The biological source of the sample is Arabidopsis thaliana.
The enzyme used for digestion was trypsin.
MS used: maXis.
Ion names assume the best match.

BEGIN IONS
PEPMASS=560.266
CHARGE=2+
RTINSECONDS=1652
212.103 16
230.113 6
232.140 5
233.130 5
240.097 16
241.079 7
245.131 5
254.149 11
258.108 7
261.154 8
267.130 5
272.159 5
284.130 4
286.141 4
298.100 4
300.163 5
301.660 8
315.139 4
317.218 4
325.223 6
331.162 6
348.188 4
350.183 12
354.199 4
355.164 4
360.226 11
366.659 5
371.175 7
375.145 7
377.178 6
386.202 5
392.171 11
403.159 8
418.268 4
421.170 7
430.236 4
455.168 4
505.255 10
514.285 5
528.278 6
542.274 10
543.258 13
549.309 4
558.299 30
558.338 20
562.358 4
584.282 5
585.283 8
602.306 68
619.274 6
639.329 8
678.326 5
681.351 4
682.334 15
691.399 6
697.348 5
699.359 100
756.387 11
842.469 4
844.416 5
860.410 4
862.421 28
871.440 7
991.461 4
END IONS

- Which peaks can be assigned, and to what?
  232.14 [y2 +GR]; 392.17 [y3 +C[+57.0215]]; 505.26 [y4 +L]; 602.31 [y5 +P]; 301.66 [y5 2+]; 699.36 [y6 +P]; 350.18 [y6 2+]; 862.42 [y7 +Y]; 991.46 [y8 +E]; 258.11 [b2 +QE]; 421.17 [b3 +Y]; 375.15 [y3-NH3]; 585.28 [y5-NH3]; 682.33 [y6-NH3]; 240.10 [b2-H2O]; 241.08 [b2-NH3]; 403.16 [b3-H2O]; 230.11 [a2]; 371.18 [int(PLC[+57.0215])]

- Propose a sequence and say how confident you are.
  QEYPPLC[+57.0215]GR
Assignment confidence: secure

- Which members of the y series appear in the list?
  y2, y3, y4, y5, y6, y7 and y8.

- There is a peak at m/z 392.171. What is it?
  m/z 392.171 = y3; the last 3 residues (CGR), charge 1+.